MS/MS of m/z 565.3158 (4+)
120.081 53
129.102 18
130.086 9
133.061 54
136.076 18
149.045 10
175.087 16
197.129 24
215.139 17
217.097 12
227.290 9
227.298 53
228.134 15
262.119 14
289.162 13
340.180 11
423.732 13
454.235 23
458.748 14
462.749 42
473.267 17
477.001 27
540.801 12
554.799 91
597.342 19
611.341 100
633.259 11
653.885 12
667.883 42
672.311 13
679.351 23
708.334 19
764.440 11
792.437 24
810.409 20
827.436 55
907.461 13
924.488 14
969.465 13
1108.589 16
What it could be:
1. GVALHRPDVYLLPPAREQLN (90%)
Monoisotopic mass: 2257.2331 Da; Intensity explained: 58%; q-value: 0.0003; Stretches of unproven order: G1-A3, L4-D8, P14-L19
Explained peaks:
611.341  b11++
554.799  b10++
827.436  y7+
133.061  y1+
667.883  b12++
462.749  y8++
679.351  internal PPAREQ
454.235  y8-NH3++
810.409  y7-NH3+
129.102  a2+
136.076  immonium Y
473.267  b9++
1108.589  b10+
228.134  b3+
924.488  y8+
907.461  y8-NH3+
423.732  b8++

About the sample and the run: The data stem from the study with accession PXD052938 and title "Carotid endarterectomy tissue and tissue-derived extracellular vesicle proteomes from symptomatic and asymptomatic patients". Taxonomy: Homo sapiens. The sample was digested using trypsin. For these measurements the instrument was Orbitrap Exploris 480 and fragmentation was done by HCD.